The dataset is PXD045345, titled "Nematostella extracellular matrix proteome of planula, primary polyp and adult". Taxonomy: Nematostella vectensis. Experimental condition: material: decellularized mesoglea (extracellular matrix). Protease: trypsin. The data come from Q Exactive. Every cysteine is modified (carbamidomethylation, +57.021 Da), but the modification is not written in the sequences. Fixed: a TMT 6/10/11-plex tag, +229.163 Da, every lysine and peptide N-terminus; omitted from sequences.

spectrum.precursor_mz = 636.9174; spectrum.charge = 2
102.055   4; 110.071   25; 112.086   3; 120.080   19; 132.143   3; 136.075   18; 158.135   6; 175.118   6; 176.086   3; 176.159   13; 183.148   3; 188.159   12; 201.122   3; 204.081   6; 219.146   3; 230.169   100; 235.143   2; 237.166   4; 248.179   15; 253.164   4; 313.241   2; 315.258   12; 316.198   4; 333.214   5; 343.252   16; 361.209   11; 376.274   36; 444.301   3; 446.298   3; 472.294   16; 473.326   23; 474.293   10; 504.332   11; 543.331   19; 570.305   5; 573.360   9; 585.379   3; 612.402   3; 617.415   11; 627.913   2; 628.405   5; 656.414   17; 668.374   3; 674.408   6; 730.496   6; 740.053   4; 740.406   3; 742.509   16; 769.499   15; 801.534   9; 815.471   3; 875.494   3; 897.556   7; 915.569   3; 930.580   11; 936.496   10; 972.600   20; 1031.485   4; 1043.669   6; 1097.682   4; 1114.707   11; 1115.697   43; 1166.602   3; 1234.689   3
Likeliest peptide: LEALLQK (confidence 99%)
Elemental formula: C53[13C]8H107N11[15N]2O15
Mass error: -1.3 ppm
Explained intensity: 45%
Bond coverage: 6 of 6
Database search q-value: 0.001
Protein match: Cysteine--tRNA ligase, cytoplasmic (NEMVEDRAFT_v1g159064, A7RID2)
Protein's organism: Nematostella vectensis
Order taken from the database: none
Annotated peaks: [(230.169, "whole tag"), (376.274, "y1"), (543.331, "b3"), (656.414, "b4"), (472.294, "b2"), (343.252, "b1"), (769.499, "b5"), (315.258, "a1"), (504.332, "y2"), (930.580, "y6"), (617.415, "y3"), (801.534, "y5"), (897.556, "b6"), (730.496, "y4"), (628.405, "p-NH3++"), (102.055, "immonium E"), (444.301, "a2"), (627.913, "p-H2O++")]